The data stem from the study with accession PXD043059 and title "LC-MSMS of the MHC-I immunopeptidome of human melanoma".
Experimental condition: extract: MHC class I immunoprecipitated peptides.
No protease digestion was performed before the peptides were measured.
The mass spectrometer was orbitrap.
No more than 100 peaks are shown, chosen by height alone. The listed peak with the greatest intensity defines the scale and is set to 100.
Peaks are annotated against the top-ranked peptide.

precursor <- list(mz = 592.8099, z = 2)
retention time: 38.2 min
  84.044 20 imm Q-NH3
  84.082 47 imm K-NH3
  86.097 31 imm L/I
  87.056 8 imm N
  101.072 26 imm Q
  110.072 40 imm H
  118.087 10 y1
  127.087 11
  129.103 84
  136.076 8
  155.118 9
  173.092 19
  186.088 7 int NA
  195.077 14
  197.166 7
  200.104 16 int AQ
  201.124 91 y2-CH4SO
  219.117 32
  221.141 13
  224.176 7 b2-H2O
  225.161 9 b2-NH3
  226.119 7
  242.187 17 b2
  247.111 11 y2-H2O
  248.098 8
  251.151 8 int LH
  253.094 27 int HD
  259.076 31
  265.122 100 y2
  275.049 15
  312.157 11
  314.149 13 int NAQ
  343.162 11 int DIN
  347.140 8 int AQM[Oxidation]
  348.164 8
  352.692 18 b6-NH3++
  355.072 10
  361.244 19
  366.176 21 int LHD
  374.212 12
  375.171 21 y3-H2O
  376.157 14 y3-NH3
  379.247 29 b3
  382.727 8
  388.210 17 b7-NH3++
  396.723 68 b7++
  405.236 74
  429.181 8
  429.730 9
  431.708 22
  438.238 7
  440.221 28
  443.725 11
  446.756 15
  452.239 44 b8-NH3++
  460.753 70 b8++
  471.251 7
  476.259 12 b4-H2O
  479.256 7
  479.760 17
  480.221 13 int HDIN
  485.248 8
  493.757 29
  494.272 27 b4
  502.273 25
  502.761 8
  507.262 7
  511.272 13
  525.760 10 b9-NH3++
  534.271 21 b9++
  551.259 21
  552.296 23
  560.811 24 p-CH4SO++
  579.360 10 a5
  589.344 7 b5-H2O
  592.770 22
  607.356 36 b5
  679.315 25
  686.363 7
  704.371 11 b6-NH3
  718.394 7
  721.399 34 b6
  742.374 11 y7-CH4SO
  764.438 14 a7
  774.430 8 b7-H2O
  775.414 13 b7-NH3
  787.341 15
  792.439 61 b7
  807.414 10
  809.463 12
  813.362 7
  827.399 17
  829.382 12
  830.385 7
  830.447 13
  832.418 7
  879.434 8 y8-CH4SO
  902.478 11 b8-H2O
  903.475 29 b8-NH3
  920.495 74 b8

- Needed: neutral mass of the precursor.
  Taking the proton mass 1.00728 off the m/z and then multiplying by 2 gives 1183.605 Da.

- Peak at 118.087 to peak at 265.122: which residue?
  The spacing comes out at 147.035. That corresponds to methionine (M) with oxidation, residue mass 147.035.

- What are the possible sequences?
  1) KLHDINAQM[Oxidation]V, probability 99%

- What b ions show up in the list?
  b2, b3, b4, b5, b6, b7, b8 and b9.